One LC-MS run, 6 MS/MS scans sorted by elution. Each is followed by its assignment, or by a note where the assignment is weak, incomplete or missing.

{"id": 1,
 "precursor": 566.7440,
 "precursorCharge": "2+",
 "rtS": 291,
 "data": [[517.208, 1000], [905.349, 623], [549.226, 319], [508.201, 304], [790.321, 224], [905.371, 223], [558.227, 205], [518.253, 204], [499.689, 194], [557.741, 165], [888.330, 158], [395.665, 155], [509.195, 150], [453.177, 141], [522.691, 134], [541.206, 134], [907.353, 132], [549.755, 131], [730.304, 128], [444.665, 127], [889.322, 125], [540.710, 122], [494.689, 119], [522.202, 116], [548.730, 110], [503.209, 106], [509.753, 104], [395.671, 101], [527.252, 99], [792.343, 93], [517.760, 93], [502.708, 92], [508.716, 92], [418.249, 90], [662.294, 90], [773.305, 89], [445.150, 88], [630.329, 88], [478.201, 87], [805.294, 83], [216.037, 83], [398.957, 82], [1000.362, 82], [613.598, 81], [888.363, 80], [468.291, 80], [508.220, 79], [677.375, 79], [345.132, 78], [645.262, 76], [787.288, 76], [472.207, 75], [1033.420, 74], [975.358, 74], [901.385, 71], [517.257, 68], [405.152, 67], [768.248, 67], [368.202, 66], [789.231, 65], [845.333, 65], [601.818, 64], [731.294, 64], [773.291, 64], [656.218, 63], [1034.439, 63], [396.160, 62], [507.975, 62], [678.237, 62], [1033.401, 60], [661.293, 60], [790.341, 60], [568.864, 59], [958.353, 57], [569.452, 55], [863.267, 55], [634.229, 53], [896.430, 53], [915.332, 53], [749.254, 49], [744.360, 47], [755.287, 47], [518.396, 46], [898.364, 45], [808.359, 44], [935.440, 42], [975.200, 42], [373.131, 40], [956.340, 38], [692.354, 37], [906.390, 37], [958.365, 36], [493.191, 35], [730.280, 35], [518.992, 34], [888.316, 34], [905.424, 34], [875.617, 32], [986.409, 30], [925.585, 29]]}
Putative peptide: VQDEY[+79.9663]SRR - 99%
Identified fragments:
m/z 395.665: y5++
m/z 418.249: y3+
m/z 444.665: y6-NH3++
m/z 453.177: y6++
m/z 472.207: b4+
m/z 508.201: y7-H2O++
m/z 517.208: y7++
m/z 517.760: p-H3PO4++
m/z 557.741: p-H2O++
m/z 558.227: p-NH3++
m/z 773.291: y5-NH3+
m/z 790.321: y5+
m/z 888.330: y6-NH3+
m/z 905.349: y6+
m/z 958.365: b7+
m/z 1033.401: y7+

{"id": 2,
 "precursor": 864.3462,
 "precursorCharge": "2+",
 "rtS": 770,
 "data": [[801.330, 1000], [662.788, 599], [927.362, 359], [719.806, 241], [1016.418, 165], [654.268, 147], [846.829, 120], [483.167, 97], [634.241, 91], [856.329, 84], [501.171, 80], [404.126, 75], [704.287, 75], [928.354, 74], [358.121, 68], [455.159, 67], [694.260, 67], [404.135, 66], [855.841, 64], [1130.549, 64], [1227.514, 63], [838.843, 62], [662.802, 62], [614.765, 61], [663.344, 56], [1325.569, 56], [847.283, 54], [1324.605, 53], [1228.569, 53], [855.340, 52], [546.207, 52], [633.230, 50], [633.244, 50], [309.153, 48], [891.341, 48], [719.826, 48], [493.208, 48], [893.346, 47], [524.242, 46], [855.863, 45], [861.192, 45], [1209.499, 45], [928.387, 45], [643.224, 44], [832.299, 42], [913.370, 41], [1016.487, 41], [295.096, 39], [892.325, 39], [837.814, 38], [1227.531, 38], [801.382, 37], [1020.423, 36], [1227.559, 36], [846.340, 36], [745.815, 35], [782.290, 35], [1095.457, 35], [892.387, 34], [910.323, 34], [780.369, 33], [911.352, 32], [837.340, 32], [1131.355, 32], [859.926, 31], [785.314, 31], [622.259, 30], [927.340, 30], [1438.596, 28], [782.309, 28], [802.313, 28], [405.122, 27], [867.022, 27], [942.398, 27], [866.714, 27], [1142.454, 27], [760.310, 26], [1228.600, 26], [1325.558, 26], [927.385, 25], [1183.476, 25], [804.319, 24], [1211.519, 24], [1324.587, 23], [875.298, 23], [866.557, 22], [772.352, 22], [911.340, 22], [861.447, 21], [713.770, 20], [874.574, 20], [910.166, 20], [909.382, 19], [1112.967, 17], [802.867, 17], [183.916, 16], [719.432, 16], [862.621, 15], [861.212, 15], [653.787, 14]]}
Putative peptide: EC[+57.0215]NPPNSQPASY[+79.9663]QR - 99%
Identified fragments:
m/z 404.126: b3+
m/z 483.167: b4-H2O+
m/z 501.171: b4+
m/z 524.242: internal-PPNSQ
m/z 546.207: y3+
m/z 633.244: y4+
m/z 653.787: y11-H2O++
m/z 654.268: y11-NH3++
m/z 662.788: y11++
m/z 694.260: b6-H2O+
m/z 704.287: y5+
m/z 719.806: y12++
m/z 782.290: b7-NH3+
m/z 801.330: y6+
m/z 855.340: p-H2O++
m/z 855.841: p-NH3++
m/z 910.323: b8-NH3+
m/z 927.362: b8+
m/z 1016.418: y8+
m/z 1095.457: b10+
m/z 1209.499: y10-H2O+
m/z 1227.514: y10+
m/z 1324.587: y11+
m/z 1438.596: y12+

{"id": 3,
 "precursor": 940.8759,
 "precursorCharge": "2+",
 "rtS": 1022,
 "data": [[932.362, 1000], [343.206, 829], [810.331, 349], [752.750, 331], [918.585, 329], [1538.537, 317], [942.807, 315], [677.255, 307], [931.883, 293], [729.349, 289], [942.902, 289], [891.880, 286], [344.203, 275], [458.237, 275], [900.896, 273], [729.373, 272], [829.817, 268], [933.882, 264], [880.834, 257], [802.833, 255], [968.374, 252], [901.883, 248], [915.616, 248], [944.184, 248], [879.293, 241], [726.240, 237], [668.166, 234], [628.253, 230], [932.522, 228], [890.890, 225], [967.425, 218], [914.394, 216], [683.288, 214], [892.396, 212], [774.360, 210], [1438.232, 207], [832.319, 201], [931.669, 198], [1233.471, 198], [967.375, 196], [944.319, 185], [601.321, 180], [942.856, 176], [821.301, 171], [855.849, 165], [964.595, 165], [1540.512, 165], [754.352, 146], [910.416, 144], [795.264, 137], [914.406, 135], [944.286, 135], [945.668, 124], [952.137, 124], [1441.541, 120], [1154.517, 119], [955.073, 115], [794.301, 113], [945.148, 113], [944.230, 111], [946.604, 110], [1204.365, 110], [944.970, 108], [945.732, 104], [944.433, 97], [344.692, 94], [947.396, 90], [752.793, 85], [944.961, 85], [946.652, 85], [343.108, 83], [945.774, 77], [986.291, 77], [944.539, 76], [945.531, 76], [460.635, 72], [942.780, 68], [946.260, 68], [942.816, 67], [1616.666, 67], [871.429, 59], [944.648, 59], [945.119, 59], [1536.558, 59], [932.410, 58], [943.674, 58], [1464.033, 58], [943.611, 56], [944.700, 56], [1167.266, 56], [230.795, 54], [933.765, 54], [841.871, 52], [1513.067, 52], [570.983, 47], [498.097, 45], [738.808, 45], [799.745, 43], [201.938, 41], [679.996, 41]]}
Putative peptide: NGSFGGQY[+79.9663]SEC[+57.0215]RDPAR - 70% or NGSFGGQYS[+79.9663]EC[+57.0215]RDPAR - 15%
The doubt is over which residue is modified.
Identified fragments (top candidate):
m/z 343.206: y3+
m/z 458.237: y4+
m/z 774.360: y6+
m/z 802.833: y13-H2O++
m/z 891.880: p-H3PO4++
m/z 931.883: p-H2O++
m/z 932.362: p-NH3++
m/z 1233.471: y9+
m/z 1538.537: b13+

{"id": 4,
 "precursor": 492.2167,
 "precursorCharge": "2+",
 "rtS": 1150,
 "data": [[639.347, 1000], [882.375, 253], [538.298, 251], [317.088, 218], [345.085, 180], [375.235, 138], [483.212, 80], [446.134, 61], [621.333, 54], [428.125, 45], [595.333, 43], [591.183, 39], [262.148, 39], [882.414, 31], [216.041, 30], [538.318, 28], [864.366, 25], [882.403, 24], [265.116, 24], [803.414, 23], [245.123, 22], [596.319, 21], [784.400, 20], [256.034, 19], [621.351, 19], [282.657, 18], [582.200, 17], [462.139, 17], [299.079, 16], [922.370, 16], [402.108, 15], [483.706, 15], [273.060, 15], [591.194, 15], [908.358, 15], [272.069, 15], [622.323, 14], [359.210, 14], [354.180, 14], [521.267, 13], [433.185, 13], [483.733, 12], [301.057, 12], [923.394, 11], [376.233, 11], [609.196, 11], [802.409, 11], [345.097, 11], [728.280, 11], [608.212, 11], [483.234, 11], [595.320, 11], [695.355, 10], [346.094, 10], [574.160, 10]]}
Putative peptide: TY[+79.9663]TYISR - 99%
Identified fragments:
m/z 216.041: immonium Y(ph)
m/z 245.123: y2-NH3+
m/z 262.148: y2+
m/z 265.116: internal-TY
m/z 317.088: a2+
m/z 345.085: b2+
m/z 375.235: y3+
m/z 428.125: b3-H2O+
m/z 446.134: b3+
m/z 483.212: p-H2O++
m/z 483.706: p-NH3++
m/z 521.267: y4-NH3+
m/z 538.298: y4+
m/z 591.183: b4-H2O+
m/z 609.196: b4+
m/z 621.333: y5-H2O+
m/z 622.323: y5-NH3+
m/z 639.347: y5+
m/z 864.366: y6-H2O+
m/z 882.375: y6+

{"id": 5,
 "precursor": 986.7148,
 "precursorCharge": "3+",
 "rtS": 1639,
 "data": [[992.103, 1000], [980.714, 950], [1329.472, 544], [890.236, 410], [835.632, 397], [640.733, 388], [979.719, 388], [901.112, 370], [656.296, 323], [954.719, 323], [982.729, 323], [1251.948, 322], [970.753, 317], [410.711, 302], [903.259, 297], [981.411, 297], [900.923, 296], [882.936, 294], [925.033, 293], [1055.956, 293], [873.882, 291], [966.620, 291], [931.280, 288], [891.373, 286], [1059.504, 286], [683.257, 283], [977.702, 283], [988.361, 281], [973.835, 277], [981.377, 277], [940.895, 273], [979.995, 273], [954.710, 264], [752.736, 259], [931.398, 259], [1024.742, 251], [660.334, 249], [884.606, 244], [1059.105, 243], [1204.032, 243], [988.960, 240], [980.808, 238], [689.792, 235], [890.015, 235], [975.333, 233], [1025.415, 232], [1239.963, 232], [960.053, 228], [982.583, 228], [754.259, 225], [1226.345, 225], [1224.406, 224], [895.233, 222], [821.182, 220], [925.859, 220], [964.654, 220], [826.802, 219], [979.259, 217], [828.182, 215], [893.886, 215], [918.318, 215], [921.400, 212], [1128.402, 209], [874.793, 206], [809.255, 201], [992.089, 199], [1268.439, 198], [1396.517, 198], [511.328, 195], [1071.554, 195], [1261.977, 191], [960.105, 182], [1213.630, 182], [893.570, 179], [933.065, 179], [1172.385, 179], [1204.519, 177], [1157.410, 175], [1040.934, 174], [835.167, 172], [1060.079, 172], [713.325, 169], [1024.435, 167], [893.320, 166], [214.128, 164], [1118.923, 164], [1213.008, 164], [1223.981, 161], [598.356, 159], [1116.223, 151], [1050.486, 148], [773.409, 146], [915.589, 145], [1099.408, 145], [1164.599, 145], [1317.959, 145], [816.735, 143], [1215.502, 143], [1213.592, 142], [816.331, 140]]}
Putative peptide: GRLDSSEM[+15.9949]DHSENEDY[+79.9663]TMS[+79.9663]SPLPGK - 15% or GRLDSSEM[+15.9949]DHSENEDY[+79.9663]T[+79.9663]MSSPLPGK - 10% or GRLDS[+79.9663]SEM[+15.9949]DHSENEDY[+79.9663]TMSSPLPGK - 10% or GRLDSS[+79.9663]EM[+15.9949]DHSENEDY[+79.9663]TMSSPLPGK - 10%
The doubt is over which residue is modified.
Identified fragments (top candidate):
m/z 214.128: b2+
m/z 511.328: y5+
m/z 598.356: y6+
m/z 980.714: p-H2O+++
m/z 1172.385: b19-NH3++
m/z 1224.406: b20++
m/z 1329.472: b22++

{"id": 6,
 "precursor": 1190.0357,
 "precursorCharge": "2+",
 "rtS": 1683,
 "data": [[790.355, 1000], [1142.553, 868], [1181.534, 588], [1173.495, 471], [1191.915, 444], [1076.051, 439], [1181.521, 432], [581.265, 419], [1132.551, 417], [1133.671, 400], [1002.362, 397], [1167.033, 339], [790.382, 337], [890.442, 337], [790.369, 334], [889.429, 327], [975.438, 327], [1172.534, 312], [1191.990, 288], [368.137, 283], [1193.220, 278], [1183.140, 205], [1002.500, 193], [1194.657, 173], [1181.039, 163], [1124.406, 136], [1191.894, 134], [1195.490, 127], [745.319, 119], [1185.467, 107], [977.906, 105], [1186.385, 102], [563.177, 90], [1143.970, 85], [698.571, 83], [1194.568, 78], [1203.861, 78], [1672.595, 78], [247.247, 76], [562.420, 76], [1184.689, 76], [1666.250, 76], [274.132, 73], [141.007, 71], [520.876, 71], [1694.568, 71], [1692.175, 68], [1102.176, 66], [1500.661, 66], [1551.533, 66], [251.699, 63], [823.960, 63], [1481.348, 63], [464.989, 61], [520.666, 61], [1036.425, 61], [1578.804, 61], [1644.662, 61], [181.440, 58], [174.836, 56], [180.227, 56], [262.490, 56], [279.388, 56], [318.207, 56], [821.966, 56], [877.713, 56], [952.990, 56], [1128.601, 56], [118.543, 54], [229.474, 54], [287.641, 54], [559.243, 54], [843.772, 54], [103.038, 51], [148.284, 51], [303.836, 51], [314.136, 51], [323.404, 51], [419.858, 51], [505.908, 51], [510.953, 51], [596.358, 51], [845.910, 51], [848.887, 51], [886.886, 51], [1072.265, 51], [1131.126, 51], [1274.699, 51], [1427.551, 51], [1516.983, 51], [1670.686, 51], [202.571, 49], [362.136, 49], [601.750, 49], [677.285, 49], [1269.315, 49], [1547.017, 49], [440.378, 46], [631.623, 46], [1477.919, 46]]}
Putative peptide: NDHLTSTTSS[+79.9663]PGVIVPESSENK - 25% or NDHLTSTTS[+79.9663]SPGVIVPESSENK - 15% or NDHLTS[+79.9663]TTSSPGVIVPESSENK - 10% or NDHLTSTT[+79.9663]SSPGVIVPESSENK - 5%
The doubt is over which residue is modified.
Identified fragments (top candidate):
m/z 581.265: b5+
m/z 790.355: y7+
m/z 889.429: y8+
m/z 1002.500: y9+
m/z 1124.406: b10+
m/z 1181.039: p-H2O++
m/z 1181.521: p-NH3++

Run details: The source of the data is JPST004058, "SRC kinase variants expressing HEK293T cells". The origin of the sample is Homo sapiens. Conditions of this sample: strain: HEK293T; material: cell lysate; extract: TiO2 phosphopeptide enrichment. Digestion of the proteins employed trypsin.